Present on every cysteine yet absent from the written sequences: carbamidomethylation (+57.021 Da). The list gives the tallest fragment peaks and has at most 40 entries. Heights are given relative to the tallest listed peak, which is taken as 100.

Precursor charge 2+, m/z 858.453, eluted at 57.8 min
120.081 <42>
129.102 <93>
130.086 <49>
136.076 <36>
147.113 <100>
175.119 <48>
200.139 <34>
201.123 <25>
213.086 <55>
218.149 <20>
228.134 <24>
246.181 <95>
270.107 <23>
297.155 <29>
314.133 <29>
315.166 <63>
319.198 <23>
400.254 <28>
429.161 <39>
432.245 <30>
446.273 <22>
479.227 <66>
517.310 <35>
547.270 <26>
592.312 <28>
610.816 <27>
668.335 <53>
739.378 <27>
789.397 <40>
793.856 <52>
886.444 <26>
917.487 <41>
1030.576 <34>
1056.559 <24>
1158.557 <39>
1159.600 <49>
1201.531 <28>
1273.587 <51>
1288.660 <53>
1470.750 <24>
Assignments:
- 147.113: y1 +K
- 246.181: y2 +V
- 432.245: y4 +AD
- 547.270: y5 +D
- 789.397: y7 +EI
- 917.487: y8 +K
- 1030.576: y9 +L
- 1288.660: y11 +EE
- 201.123: b2 +LS
- 315.166: b3 +N
- 1056.559: b9
- 129.102: y1-H2O
- 130.086: y1-NH3
- 297.155: b3-H2O
- 200.139: internal NI-CO
- 228.134: internal NI
Best hit: LSNIEELKEIDADVK (confident, 99%)
Molecular formula: C74H126N18O28
Monoisotopic mass: 1714.8989 Da
Intensity explained: 47%
Bonds covered: 11 of 14
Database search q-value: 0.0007
Termini: one end was not made by the enzyme
Stretches of unproven order: L1-S2, A12-D13

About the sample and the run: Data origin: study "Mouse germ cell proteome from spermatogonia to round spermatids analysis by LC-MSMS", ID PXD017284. The sample is from Mus musculus. Experimental condition: material: male germ cells; time: round spermatids; fraction: fraction 1. The proteins underwent trypsin digestion. Instrument: Q Exactive HF, HCD.